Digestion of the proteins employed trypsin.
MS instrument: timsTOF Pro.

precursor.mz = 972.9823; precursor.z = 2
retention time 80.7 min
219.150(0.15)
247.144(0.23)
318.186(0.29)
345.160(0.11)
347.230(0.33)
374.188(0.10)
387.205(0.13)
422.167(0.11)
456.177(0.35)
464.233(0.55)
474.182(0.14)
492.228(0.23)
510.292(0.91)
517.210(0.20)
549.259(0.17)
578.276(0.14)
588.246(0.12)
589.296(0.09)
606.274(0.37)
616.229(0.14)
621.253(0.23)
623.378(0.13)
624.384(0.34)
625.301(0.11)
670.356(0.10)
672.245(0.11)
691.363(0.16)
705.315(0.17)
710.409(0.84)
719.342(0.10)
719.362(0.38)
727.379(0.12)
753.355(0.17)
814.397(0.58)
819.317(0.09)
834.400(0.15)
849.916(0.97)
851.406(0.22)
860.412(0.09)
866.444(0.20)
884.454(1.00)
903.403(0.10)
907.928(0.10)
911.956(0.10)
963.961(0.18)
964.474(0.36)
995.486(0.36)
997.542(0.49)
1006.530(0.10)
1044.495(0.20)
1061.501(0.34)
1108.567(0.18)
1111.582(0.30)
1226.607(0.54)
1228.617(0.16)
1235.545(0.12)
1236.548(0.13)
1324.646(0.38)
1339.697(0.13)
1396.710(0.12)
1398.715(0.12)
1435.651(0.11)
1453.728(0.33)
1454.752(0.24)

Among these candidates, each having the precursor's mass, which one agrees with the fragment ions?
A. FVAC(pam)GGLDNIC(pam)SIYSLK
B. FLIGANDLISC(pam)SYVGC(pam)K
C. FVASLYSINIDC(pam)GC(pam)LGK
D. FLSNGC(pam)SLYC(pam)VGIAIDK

A, that is, FVAC(pam)GGLDNIC(pam)SIYSLK. b and y ions matched: 24 for A, 0 for B, 5 for C and 0 for D.

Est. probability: 99%
Fragment assignments: a2 = 219.150, b2 = 247.144, b3 = 318.186, VAC(pam) internal = 345.160, y3 = 347.230, a4 = 464.233, b4 = 492.228, y4 = 510.292, DNIC(pam) internal = 517.210, b5 = 549.259, a6 = 578.276, b6 = 606.274, y5 = 623.378, y11^2 = 670.356, a7 = 691.363, y6 = 710.409, b7 = 719.362, y13^2 = 727.379, y14^2 = 814.397, y15^2 = 849.916, y7-H2O = 866.444, y7 = 884.454, p-H2O^2 = 963.961, p-NH3^2 = 964.474, y8 = 997.542, b10-NH3 = 1044.495, b10 = 1061.501, y9 = 1111.582, y10 = 1226.607, b11 = 1235.545, b11 13C = 1236.548, y11 = 1339.697, y12 = 1396.710, b13 = 1435.651, y13 = 1453.728